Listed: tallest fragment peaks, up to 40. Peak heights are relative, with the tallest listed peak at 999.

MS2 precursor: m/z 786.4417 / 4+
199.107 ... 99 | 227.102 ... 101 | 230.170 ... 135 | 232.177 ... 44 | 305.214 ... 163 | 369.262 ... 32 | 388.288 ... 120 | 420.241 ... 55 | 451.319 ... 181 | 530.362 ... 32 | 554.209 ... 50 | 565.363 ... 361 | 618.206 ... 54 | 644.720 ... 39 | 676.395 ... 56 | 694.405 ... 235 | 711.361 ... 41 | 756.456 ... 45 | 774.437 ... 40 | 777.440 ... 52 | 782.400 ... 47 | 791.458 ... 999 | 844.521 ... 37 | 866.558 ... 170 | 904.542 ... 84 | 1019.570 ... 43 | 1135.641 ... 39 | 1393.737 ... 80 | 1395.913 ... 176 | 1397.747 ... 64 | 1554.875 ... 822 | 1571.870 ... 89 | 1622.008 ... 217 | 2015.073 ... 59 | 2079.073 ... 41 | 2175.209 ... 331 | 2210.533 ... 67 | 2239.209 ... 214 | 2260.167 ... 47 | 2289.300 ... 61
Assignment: [+304.2071]-K[+304.2071]EPK[+304.2071]PEPM[+15.9949]EEDLPENK[+304.2071], 99%
Mods: a TMTpro tag on the N-terminus, a TMTpro tag on K1, a TMTpro tag on K4, oxidation on M8 and a TMTpro tag on K16 | Share of listed intensity explained: 67% | Protein: Stress-induced-phosphoprotein 1 (Stip1, Q60864) | Protein positions: 207-222 | Observed mass: 3141.738 Da | Stretches of unproven order: P3-K4, P5-E6, P7-E10
Ions assigned:
y4+	791.458
y2+	565.363
b11-CH4SO+	2175.209
y3+	694.405
b6+	1622.008
b11+	2239.209
y1+	451.319
b4+	1395.913
b2+	866.558
intact tag	305.214
internal EP	227.102
internal EP-CO	199.107
p++	1571.870
y5+	904.542
y3-H2O+	676.395
internal PM[+15.9949]EED	618.206
y14-NH3+	2260.167
internal EPK[+304.2071]P	756.456
y6+	1019.570
y4-NH3+	774.437
b1++	369.262
internal PK[+304.2071]	530.362

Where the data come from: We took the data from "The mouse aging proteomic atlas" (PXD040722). Sample from Mus musculus. The sample: strain: C57BL/6J; genotype: wild type; mixed in run: ages 6, 15, 24 and 30 months. The proteins were cleaved with trypsin. Analysis was carried out on Orbitrap Fusion Lumos.